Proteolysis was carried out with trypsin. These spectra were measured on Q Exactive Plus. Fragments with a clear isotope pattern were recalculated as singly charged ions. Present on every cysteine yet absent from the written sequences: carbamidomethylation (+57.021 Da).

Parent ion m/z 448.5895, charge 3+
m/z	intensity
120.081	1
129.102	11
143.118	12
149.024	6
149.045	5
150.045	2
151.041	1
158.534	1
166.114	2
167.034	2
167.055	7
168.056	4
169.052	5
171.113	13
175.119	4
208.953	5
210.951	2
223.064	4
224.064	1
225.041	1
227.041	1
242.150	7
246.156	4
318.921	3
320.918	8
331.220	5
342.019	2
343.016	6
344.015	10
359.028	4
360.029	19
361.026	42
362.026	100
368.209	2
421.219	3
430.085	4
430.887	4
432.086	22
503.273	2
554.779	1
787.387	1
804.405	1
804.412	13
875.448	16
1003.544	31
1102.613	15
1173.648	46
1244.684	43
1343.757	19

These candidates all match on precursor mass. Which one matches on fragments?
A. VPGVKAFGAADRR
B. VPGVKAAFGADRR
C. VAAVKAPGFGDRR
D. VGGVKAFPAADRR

It is C, VAAVKAPGFGDRR.

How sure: 99%
What each peak is: imm F = 120.081; a2 = 143.118; y2²⁺ = 166.114; b2 = 171.113; y1 = 175.119; b3 = 242.150; y2 = 331.220; y10³⁺ = 368.209; y4 = 503.273; y7-NH3 = 787.387; y7 = 804.412; y8 = 875.448; y9 = 1003.544; y10 = 1102.613; y11 = 1173.648; y12 = 1244.684; parent = 1343.757